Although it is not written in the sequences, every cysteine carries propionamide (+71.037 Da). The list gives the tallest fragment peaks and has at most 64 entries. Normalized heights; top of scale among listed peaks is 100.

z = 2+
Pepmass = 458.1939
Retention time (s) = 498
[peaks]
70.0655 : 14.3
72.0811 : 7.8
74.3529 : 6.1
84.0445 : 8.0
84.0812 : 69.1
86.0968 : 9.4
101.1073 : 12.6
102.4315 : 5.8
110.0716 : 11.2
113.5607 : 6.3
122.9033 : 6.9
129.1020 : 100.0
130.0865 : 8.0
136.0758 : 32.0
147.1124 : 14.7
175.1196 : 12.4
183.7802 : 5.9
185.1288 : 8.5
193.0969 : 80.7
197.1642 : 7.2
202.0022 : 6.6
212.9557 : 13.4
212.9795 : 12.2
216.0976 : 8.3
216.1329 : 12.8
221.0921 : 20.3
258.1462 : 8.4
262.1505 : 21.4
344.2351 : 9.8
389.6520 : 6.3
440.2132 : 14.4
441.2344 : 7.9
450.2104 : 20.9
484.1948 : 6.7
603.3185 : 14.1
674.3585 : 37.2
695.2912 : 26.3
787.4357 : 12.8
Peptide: GYGSSSDSR (probable, 90%)
PTMs: none
Theoretical neutral mass: 914.3730 Da
Mass error: +0.3 ppm
Intensity explained: 28%
Bond coverage: 3 of 8
Species: Bos taurus
Order taken from the database: G1-Y2, G3-D7
Annotation: 136.08 imm(Y), 175.12 y1, 193.10 a2, 221.09 b2, 262.15 y2, 695.29 y7

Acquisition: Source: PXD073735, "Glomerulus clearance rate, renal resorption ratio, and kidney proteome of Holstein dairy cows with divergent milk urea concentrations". The origin of the sample is Bos taurus. The study asks why Holstein dairy cows with high milk urea concentrations have lower renal clearance of urea, uric acid and creatinine. It compares renal clearance and the kidney cortex and medulla proteome of 9 high-milk-urea cows with 9 low-milk-urea cows kept on the same diet. The sample: strain: German Holstein; material: kidney cortex and medulla; medium: total mixed ration, 15% crude protein. Proteins were cut into peptides with trypsin. Which instrument? Q Exactive HF.